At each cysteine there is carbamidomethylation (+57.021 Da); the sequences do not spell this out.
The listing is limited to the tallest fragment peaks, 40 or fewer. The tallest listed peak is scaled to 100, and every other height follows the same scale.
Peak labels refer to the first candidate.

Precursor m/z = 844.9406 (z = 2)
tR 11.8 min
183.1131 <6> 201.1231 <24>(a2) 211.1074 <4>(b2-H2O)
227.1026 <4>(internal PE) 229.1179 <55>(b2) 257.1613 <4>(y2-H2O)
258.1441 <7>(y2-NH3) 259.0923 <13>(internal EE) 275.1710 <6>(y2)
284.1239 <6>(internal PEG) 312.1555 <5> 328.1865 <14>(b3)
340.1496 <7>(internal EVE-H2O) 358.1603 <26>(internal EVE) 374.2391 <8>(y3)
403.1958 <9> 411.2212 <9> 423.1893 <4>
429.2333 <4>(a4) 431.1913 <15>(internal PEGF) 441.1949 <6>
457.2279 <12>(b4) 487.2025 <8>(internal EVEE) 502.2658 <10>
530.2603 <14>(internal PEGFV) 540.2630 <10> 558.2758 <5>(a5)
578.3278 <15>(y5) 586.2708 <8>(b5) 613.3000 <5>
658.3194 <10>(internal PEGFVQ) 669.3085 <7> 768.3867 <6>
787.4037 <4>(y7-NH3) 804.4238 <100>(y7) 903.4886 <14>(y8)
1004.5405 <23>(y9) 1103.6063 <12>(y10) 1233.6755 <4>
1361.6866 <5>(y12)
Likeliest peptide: VEVEEVTVPEGFVQK
Probability: 99%
Mods: none; Monoisotopic mass: 1687.8669 Da; Error: -0.1 ppm; Backbone bonds with an ion: 10 of 14; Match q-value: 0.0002; Neutral mass: 1687.867 Da; Residues whose order the peaks leave open: V1-E2, P9-E10, G11-F12, Q14-K15

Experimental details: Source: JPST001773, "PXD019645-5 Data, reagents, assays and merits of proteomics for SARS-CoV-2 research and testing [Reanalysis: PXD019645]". Proteolytic enzyme: trypsin. The measurements were made on Orbitrap Fusion Lumos.